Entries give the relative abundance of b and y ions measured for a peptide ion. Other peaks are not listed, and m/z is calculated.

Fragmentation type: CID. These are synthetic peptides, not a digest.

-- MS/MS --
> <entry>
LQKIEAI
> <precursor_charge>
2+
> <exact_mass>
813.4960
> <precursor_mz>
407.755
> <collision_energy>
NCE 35
132.102, 120 y(1)
203.139, 120 y(2)
242.150, 370 b(2)
332.182, 30 y(3)
342.208, 260 b(6)++
351.213, 100 y(6)++
370.245, 40 b(3)
445.266, 40 y(4)
483.329, 50 b(4)
573.361, 1000 y(5)
612.372, 180 b(5)
683.409, 380 b(6)
701.419, 210 y(6)

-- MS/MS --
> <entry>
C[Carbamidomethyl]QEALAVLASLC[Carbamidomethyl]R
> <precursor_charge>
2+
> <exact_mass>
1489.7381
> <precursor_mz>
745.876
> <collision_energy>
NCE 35
289.096, 109 b(2)
335.150, 120 y(2)
360.197, 11 y(6)++
409.731, 65 y(7)++
418.139, 120 b(3)
445.250, 152 y(8)++
448.234, 163 y(3)
489.176, 141 b(4)
501.792, 87 y(9)++
535.266, 783 y(4)
537.310, 43 y(10)++
601.832, 120 y(11)++
602.260, 250 b(5)
606.303, 696 y(5)
665.861, 109 y(12)++
673.297, 348 b(6)
719.387, 1000 y(6)
772.366, 359 b(7)
818.455, 522 y(7)
885.450, 391 b(8)
889.492, 663 y(8)
956.487, 576 b(9)
1002.576, 304 y(9)
1043.519, 141 b(10)
1073.614, 196 y(10)
1156.603, 43 b(11)
1202.656, 196 y(11)
1316.634, 98 b(12)

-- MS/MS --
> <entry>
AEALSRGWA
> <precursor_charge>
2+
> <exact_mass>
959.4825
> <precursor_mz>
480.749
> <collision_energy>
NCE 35
201.087, 300 b(2)
272.124, 200 b(3)
276.134, 30 y(2)
333.156, 40 y(3)
380.709, 130 y(7)++
385.208, 120 b(4)
436.225, 1000 b(8)++
445.230, 50 y(8)++
472.240, 160 b(5)
489.257, 60 y(4)
576.289, 400 y(5)
628.341, 120 b(6)
685.363, 90 b(7)
689.373, 210 y(6)
760.410, 530 y(7)
871.442, 40 b(8)

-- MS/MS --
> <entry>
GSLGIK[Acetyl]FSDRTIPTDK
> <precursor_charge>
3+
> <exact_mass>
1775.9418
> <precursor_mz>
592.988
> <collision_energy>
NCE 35
258.145, 20 b(3)
287.166, 10 y(5)++
315.166, 30 b(4)
415.740, 30 y(7)++
428.250, 80 b(5)
460.240, 380 y(4)
473.254, 100 y(8)++
516.770, 70 y(9)++
552.296, 20 b(10)++
573.324, 20 y(5)
602.820, 60 b(11)++
659.362, 190 b(12)++
674.372, 20 y(6)
675.357, 630 y(11)++
731.899, 280 y(12)++
745.424, 20 b(7)
760.409, 1000 y(13)++
815.925, 20 b(15)++
816.951, 120 y(14)++
832.456, 30 b(8)

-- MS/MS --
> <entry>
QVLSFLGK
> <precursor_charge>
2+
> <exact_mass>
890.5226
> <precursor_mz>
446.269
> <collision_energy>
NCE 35
147.113, 62 y(1)
204.134, 375 y(2)
228.134, 188 b(2)
317.218, 500 y(3)
332.705, 562 y(6)++
428.250, 1000 b(4)
464.287, 812 y(4)
551.319, 1000 y(5)
664.403, 688 y(6)

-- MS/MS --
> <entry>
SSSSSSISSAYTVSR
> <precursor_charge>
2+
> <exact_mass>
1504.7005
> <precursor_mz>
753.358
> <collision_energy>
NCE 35
262.103, 90 b(3)
349.135, 20 b(4)
361.219, 50 y(3)
436.167, 20 b(5)
462.267, 240 y(4)
523.199, 30 b(6)
579.293, 30 y(11)++
622.810, 20 y(12)++
625.330, 300 y(5)
636.284, 120 b(7)
666.326, 110 y(13)++
696.367, 190 y(6)
709.842, 10 y(14)++
723.316, 60 b(8)
783.400, 360 y(7)
810.348, 30 b(9)
870.432, 1000 y(8)
881.385, 60 b(10)
983.516, 230 y(9)
1044.448, 70 b(11)
1070.548, 220 y(10)
1145.496, 20 b(12)
1157.580, 100 y(11)
1244.564, 90 b(13)
1331.596, 30 b(14)

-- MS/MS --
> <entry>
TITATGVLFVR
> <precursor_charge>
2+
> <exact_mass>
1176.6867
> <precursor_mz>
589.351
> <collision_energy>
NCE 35
175.119, 10 y(1)
215.139, 170 b(2)
274.187, 70 y(2)
316.187, 60 b(3)
387.224, 40 b(4)
421.256, 310 y(3)
482.285, 140 y(9)++
488.271, 100 b(5)
534.340, 230 y(4)
545.293, 40 b(6)
633.408, 90 y(5)
644.361, 80 b(7)
690.430, 400 y(6)
757.445, 140 b(8)
791.477, 290 y(7)
862.515, 160 y(8)
904.514, 50 b(9)
963.562, 1000 y(9)
1003.582, 50 b(10)

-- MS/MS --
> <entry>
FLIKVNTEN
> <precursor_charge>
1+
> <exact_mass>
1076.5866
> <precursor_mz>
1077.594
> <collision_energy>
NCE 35
374.244, 70 b(3)
502.339, 200 b(4)
576.262, 40 y(5)
601.407, 680 b(5)
704.357, 390 y(6)
715.450, 340 b(6)
816.498, 280 b(7)
817.441, 190 y(7)
945.540, 1000 b(8)